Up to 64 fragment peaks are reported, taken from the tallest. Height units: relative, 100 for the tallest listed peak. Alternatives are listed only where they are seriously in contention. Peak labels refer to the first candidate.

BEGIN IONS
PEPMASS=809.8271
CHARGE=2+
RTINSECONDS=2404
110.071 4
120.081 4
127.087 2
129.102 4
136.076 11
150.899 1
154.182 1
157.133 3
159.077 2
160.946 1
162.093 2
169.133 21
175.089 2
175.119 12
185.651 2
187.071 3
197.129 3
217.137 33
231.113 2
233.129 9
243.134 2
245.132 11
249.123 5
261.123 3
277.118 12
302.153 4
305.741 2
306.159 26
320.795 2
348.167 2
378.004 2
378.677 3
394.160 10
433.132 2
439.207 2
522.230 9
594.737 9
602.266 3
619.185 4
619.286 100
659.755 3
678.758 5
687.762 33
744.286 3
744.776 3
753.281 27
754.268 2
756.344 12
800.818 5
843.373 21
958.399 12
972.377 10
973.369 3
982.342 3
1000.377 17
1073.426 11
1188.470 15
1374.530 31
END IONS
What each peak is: 110.071 = imm(H) | 159.077 = int GE-CO | 175.119 = y1 | 187.071 = int GE | 217.137 = a2 | 245.132 = b2 | 302.153 = b3 | 306.159 = y2 | 522.230 = y4 | 594.737 = y10²⁺ | 602.266 = y5-NH3 | 619.286 = y5 | 678.758 = y12-H2O²⁺ | 687.762 = y12²⁺ | 744.286 = y13-H2O²⁺ | 744.776 = y13-NH3²⁺ | 753.281 = y13²⁺ | 756.344 = y6 | 800.818 = precursor-H2O²⁺ | 843.373 = y7 | 958.399 = y8 | 972.377 = a9 | 982.342 = b9-H2O | 1000.377 = b9 | 1073.426 = y9 | 1188.470 = y10 | 1374.530 = y12
Leading candidate: IMGEDDDSHPSEMR, 99%
Precursor mass error: -0.2 ppm
Share of listed intensity explained: 77%
Backbone bonds with an ion: 12 of 13
Source protein: PITH domain-containing protein 1 (PITHD1, Q9GZP4)
Location: 93-106
Protein's organism: Homo sapiens
Order not shown by the fragments: S11-E12

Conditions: The origin of the sample is Homo sapiens. Fragmentation type: HCD.